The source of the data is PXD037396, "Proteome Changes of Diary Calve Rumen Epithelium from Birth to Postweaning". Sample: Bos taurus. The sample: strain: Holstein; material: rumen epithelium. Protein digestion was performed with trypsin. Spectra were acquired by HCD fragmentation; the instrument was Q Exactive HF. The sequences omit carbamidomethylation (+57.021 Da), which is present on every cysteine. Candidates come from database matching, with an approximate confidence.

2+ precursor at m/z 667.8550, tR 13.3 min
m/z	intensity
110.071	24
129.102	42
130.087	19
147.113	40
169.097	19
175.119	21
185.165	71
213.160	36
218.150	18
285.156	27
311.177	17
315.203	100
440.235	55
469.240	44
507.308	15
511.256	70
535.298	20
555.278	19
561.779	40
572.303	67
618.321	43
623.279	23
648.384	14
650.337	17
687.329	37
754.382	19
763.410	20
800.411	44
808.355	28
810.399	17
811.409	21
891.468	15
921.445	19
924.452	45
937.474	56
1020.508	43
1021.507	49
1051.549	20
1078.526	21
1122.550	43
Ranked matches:
1) VLGQHLDQEPAK: 99%
PTMs: none; Chemical formula: C58H95N17O19; Calculated mass: 1333.6990 Da; Bond coverage: 10 of 11; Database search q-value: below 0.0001; Neutral mass: 1333.695 Da; Order not fixed by the main ion series: G3-Q4
Assignments: 110.071: immonium H, 129.102: y1-H2O, 130.087: y1-NH3, 147.113: y1, 169.097: internal-PA, 185.165: a2, 213.160: b2, 218.150: y2, 315.203: y3, 469.240: y8^2, 535.298: b5, 555.278: y5-NH3, 561.779: y10^2, 572.303: y5, 618.321: y11^2, 648.384: b6, 687.329: y6, 763.410: b7, 800.411: y7, 891.468: b8, 937.474: y8, 1020.508: b9, 1021.507: b9 13C, 1122.550: y10